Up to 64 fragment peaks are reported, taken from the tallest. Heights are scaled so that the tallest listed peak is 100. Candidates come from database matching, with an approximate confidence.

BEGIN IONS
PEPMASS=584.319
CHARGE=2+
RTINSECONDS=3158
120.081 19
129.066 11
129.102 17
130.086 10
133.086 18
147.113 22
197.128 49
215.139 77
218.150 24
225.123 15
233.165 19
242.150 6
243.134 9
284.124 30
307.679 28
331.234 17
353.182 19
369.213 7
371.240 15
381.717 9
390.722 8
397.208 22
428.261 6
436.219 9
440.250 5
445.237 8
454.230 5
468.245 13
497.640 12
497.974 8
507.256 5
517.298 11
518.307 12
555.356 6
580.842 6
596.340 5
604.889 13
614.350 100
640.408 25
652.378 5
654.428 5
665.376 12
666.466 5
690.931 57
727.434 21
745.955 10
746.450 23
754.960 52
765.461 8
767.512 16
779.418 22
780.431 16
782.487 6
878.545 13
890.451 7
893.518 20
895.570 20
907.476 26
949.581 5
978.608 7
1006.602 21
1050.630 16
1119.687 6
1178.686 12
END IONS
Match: FLQNFFPVR [fairly high]
Mods: none; Elemental formula: C58H82N14O12; Matched intensity: 12%; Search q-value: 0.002
Peak labels:
371.240 y3
518.307 y4
665.376 y5
779.418 y6
907.476 y7
890.451 y7-NH3
233.165 a2
120.081 immonium F

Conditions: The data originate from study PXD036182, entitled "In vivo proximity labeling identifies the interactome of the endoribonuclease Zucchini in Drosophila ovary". This sample is of Drosophila melanogaster origin. Experimental condition: material: ovary; extract: streptavidin-enriched biotinylated peptides. Protein digestion was performed with trypsin. Recorded with HCD fragmentation (instrument: Orbitrap Eclipse).